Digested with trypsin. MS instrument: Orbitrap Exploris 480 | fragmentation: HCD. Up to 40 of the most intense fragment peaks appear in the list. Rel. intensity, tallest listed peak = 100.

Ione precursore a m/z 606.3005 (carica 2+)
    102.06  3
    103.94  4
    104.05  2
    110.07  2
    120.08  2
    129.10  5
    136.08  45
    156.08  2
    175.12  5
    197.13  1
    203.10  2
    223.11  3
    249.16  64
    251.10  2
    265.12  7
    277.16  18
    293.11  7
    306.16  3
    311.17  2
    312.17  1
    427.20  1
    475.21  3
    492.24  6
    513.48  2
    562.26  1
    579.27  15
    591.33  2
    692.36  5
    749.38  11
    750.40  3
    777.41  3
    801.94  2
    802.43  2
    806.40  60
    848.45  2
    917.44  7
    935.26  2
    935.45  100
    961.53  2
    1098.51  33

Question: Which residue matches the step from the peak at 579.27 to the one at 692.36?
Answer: With a residue mass of 113.08, leucine or isoleucine (L/I) matches the gap of 113.09.

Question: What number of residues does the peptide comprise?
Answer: The peptide has 10 residues.

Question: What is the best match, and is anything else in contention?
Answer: IYEGGLSWMR [high, 99%]

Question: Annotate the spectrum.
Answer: 102.06 = imm E, 104.05 = imm M, 136.08 = imm Y, 175.12 = y1, 249.16 = a2, 265.12 = int YE-CO, 277.16 = b2, 293.11 = int YE, 306.16 = y2, 475.21 = y3-NH3, 492.24 = y3, 579.27 = y4, 692.36 = y5, 749.38 = y6, 806.40 = y7, 917.44 = y8-H2O, 935.45 = y8, 1098.51 = y9